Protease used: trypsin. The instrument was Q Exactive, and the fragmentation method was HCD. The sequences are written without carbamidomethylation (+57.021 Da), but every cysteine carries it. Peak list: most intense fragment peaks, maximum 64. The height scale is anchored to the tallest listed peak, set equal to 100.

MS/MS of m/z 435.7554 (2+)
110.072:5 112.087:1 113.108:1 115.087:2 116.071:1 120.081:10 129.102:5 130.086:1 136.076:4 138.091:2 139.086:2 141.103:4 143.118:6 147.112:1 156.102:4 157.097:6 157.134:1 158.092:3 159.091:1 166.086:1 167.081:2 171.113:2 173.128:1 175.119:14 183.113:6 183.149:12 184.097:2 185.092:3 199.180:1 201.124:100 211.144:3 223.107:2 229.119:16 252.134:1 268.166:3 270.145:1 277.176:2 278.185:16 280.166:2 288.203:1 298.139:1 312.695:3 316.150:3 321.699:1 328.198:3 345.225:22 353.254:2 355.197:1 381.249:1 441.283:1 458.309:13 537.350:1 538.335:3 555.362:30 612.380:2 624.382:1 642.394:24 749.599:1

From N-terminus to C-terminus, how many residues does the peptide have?
8 residues in total.

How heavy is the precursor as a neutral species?
First m/z − 1.00728, then × 2: 869.496 Da.

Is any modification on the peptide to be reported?
No modifications to list.

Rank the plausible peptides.
DLSPIGIR, 99%

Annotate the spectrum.
y1 (175.119) | y2 (288.203) | y3 (345.225) | y4 (458.309) | y5 (555.362) | y5²⁺ (278.185) | y6 (642.394) | y6²⁺ (321.699) | b2 (229.119) | b3 (316.150) | y1-NH3 (158.092) | y3-NH3 (328.198) | y4-NH3 (441.283) | y5-NH3 (538.335) | y6-H2O (624.382) | y6-H2O²⁺ (312.695) | b3-H2O (298.139) | a2 (201.124) | internal IG-CO (143.118) | internal SP-CO (157.097) | internal SP-H2O (167.081) | internal IG (171.113) | internal PI-CO (183.149) | internal SP (185.092) | internal PI (211.144) | internal PIG (268.166) | internal SPIG (355.197) | internal PIGI (381.249) | imm. R-NH3 (112.087)